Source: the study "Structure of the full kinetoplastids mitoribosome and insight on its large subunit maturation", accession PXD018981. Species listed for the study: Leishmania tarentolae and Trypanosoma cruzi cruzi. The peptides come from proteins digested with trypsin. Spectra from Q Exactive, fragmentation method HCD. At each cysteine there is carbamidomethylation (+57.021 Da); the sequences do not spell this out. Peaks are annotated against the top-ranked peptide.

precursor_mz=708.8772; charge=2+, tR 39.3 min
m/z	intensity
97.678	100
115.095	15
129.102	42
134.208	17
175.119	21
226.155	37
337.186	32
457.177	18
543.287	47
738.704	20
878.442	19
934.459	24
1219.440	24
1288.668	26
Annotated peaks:
- 175.119: y1 +R
- 543.287: y5
- 934.459: y8 +YEV
- 226.155: b2 +KP
- 337.186: b3-H2O
Ranking:
  KPEKYEVPEAAR 90%
Modifications: none | Calculated monoisotopic mass: 1415.7409 Da | Precursor error: -0.7 ppm | Species: Leishmania tarentolae